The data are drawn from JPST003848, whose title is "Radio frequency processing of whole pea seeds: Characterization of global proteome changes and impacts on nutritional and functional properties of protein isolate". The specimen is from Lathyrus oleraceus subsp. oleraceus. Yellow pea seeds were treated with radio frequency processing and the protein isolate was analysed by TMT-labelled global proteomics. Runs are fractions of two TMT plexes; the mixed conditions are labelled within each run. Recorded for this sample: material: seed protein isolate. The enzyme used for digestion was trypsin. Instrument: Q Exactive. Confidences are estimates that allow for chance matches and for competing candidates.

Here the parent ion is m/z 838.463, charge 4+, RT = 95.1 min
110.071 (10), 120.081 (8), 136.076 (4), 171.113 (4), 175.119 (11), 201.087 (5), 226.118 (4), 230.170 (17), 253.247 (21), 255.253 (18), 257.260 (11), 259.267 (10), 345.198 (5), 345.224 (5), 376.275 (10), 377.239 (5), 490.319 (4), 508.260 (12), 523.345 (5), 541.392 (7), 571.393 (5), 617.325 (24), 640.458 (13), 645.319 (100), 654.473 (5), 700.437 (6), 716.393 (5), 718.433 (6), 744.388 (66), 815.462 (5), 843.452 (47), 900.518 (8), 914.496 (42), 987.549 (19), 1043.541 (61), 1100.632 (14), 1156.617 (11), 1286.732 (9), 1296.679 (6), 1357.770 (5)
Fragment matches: 376.275 -> y1; 523.345 -> y2; 541.392 -> b3; 640.458 -> b4; 120.081 -> Imm-F; 136.076 -> Imm-Y; 230.170 -> tag ion
Proposed peptide: (tmt)-LVVVPQNFVVAEQAGEEEGLEYVVFK(tmt)
Confidence: weak, 60%
Neutral mass: 3349.823 Da